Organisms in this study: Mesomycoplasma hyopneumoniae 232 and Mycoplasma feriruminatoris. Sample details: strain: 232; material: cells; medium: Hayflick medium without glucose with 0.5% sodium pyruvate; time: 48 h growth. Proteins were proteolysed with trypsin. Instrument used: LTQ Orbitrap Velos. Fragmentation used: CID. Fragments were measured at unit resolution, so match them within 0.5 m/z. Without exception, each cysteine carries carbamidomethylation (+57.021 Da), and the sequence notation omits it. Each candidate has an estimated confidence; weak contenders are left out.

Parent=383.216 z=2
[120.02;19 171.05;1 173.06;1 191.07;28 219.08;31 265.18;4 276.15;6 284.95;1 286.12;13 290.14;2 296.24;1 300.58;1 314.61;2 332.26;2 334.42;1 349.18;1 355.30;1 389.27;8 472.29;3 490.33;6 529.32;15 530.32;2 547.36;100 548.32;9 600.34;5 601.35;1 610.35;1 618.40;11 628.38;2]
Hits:
* FAGTITR, confident, 99%
PTMs: none
Elemental formula: C34H56N10O10
Theoretical neutral mass: 764.4181 Da
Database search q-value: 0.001
From protein: L-ribulose-5-phosphate 3-epimerase (sgaU, Q600L5)
Protein's organism: Mesomycoplasma hyopneumoniae
Neutral mass: 764.417 Da
Interpreted peaks:
- 191.07: a2
- 219.08: b2
- 265.18: y5-H2O^2
- 389.27: y3
- 529.32: y5-H2O
- 547.36: y5
- 548.32: y5+i
- 600.34: y6-H2O
- 618.40: y6